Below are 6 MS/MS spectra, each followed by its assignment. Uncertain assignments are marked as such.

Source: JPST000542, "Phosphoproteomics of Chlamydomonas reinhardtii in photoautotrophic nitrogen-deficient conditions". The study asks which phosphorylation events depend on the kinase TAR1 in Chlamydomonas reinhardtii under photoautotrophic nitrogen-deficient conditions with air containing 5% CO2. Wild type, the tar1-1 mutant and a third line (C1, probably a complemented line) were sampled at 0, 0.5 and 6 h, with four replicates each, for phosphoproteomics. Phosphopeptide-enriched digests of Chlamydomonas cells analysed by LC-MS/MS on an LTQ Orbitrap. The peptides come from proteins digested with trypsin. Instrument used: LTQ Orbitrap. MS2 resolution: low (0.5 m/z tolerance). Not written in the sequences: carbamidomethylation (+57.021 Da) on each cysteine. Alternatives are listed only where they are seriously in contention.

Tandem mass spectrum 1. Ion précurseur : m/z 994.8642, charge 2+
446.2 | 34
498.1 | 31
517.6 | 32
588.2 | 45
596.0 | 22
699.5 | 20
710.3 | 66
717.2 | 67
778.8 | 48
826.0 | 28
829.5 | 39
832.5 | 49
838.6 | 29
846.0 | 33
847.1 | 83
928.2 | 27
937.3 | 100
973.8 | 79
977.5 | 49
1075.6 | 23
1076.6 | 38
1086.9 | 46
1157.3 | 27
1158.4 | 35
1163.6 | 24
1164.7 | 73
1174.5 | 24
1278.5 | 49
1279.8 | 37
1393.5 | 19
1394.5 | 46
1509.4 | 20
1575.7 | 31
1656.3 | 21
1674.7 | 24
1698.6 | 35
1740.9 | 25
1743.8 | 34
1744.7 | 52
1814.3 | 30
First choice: VVDS[+79.9663]DDDSEDDEAAEAAR, 99%
Calculated mass: 1987.7168 Da
Fragment assignments: y4 446.2, y5 517.6, y6 588.2, b5 596.0, y7-H2O 699.5, y7 717.2, y8 832.5, y15++ 838.6, y16-H3PO4++ 847.1, y10 1076.6, b10 1157.3, y11 1163.6, b11-H3PO4 1174.5, y12 1278.5, y13 1393.5, b16 1743.8

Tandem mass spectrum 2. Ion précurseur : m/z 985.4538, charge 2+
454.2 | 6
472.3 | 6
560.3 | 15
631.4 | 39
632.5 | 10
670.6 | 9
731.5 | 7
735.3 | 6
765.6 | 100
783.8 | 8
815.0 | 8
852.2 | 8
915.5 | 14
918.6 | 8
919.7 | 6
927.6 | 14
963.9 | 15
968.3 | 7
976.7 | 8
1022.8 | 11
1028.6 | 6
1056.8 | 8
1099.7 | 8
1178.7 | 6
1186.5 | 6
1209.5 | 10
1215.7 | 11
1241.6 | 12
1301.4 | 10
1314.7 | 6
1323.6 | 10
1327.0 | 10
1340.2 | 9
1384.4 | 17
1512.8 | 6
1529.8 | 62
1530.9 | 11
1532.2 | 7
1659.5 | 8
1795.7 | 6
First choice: S[+79.9663]SSVPFADALNAVAADAQR, 60%; or SS[+79.9663]SVPFADALNAVAADAQR, 25%
Localization is not certain.
Fragment assignments (top candidate): y4-NH3 472.3, y5 560.3, y6 631.4, y6 M+1 632.5, y15++ 765.6, y16++ 815.0, y9 915.5, precursor-H2O++ 976.7, y10 1028.6, y11 1099.7, b13-H3PO4 1241.6, y15-NH3 1512.8, y15 1529.8, y15 M+1 1530.9, b18 1795.7

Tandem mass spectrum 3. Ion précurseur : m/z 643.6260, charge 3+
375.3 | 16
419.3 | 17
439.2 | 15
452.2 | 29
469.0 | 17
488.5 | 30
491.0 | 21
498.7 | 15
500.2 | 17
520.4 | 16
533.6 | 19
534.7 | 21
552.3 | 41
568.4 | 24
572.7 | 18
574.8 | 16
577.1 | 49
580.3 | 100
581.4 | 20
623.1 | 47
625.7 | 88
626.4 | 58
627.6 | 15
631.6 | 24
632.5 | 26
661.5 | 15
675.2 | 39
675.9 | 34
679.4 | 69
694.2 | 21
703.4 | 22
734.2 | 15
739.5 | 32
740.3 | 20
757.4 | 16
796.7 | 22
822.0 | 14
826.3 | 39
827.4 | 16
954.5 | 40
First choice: T[+79.9663]HQSAELQQFVQNYR, 65%; or THQS[+79.9663]AELQQFVQNYR, 35%
Localization is not certain.
Fragment assignments (top candidate): b7-H3PO4++ 375.3, b8-H3PO4++ 439.2, y3 452.2, b8++ 488.5, b9++ 552.3, b10-H3PO4++ 577.1, y4 580.3, y4 M+1 581.4, b10++ 625.7, b11++ 675.2, y5 679.4, b6 734.2, b12++ 739.5, y6 826.3, y6 M+1 827.4, y7 954.5

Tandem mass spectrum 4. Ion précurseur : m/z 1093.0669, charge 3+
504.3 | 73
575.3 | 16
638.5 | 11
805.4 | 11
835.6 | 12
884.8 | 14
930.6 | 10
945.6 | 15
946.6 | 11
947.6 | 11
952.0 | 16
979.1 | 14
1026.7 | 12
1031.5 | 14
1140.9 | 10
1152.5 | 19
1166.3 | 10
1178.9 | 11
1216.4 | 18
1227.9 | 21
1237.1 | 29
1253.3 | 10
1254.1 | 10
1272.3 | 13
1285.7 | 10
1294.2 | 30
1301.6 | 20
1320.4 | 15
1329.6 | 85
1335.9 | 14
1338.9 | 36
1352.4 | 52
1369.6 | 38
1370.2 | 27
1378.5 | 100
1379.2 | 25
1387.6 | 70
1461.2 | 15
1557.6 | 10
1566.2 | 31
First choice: TVYGGCDHYYS[+79.9663]DS[+79.9663]DEYEEAAETAPM[+15.9949]IK, 30%; or TVYGGCDHYYSDS[+79.9663]DEY[+79.9663]EEAAETAPM[+15.9949]IK, 25%; or TVYGGCDHYYS[+79.9663]DSDEY[+79.9663]EEAAETAPM[+15.9949]IK, 15%
Localization is not certain.
Fragment assignments (top candidate): y4 504.3, y5 575.3, y7 805.4, y17++ 1031.5, b19-H3PO4++ 1152.5, b18++ 1166.3, b10 1216.4, b20-H2O++ 1227.9, b20++ 1237.1, b21++ 1301.6, y21++ 1320.4, b23-H3PO4++ 1338.9, b22++ 1352.4, b23-H2O++ 1378.5, b23++ 1387.6, b26++ 1566.2

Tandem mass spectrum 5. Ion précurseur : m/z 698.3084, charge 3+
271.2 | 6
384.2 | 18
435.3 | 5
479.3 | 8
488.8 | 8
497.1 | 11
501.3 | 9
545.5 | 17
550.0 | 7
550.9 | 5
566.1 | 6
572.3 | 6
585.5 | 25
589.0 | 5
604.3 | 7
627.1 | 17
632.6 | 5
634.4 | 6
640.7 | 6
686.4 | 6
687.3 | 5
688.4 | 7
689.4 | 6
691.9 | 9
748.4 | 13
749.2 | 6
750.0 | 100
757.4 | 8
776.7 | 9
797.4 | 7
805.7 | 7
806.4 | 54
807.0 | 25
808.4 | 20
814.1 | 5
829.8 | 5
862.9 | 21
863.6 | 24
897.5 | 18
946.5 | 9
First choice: NSS[+79.9663]ILGRPAS[+79.9663]SSGM[+15.9949]APLGSK, 35%; or NSS[+79.9663]ILGRPASS[+79.9663]SGM[+15.9949]APLGSK, 35%; or NSS[+79.9663]ILGRPASSS[+79.9663]GM[+15.9949]APLGSK, 10%; or NS[+79.9663]SILGRPAS[+79.9663]SSGM[+15.9949]APLGSK, 5%
Localization is not certain.
Fragment assignments (top candidate): b3-H3PO4 271.2, b4-H3PO4 384.2, b9++ 488.8, y5 501.3, y15++ 750.0, y16-H3PO4++ 757.4, y8 776.7, y16++ 806.4, b7 808.4, y17-H3PO4++ 814.1, y17++ 862.9, y9 863.6, y18-H3PO4++ 897.5, y18++ 946.5

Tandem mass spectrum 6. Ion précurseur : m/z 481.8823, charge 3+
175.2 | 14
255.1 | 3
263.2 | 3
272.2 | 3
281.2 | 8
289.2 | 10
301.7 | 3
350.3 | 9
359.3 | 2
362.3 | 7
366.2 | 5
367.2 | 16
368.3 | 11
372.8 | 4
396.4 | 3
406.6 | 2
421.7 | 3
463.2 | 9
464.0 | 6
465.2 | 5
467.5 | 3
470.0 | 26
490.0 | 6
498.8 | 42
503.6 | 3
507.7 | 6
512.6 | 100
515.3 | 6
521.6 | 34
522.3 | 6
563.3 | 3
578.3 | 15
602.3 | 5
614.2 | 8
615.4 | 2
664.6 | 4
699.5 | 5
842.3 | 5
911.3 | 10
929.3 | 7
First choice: TTS[+79.9663]EDLDSILNR, 45%; or TT[+79.9663]SEDLDSILNR, 30%; or T[+79.9663]TSEDLDSILNR, 25%
Localization is not certain.
Fragment assignments (top candidate): y1 175.2, y2 289.2, y5++ 301.7, y6-H2O++ 350.3, y6++ 359.3, b7-H3PO4++ 372.8, b7++ 421.7, b9-H2O++ 512.6, y4 515.3, b9++ 521.6, b10++ 578.3, y5 602.3, b5 614.2, b5 M+1 615.4, b7 842.3, b8-H2O 911.3, b8 929.3